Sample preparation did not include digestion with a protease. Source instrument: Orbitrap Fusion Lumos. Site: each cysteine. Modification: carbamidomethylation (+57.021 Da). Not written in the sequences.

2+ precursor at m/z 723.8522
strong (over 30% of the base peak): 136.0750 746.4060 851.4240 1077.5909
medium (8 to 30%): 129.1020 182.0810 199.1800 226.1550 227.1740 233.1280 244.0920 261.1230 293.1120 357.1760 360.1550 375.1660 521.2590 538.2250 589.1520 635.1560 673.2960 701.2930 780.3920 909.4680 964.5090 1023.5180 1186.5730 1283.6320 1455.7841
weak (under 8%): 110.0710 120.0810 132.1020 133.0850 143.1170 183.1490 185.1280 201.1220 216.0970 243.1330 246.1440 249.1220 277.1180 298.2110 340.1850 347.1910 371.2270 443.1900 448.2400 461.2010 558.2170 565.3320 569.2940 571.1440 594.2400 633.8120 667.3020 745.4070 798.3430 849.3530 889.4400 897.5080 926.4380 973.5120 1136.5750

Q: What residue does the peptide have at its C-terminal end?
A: Residue: tyrosine (Y).

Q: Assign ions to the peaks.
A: immonium Y at 136.08; y1 at 182.08; a2 at 233.13; b2 at 261.12; y2-H2O at 293.11; int. PIE at 340.19; int. PYN at 375.17; y4 at 521.26; b4 at 538.23; int. PKPIE at 565.33; a5 at 673.30; b5 at 701.29; y6 at 746.41; b6 at 798.34; y7 at 909.47; b7 at 926.44; y8 at 1023.52; b9 at 1136.58; y9 at 1186.57; y10 at 1283.63

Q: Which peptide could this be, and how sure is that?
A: YPYNYPKPIEY
How sure: almost certain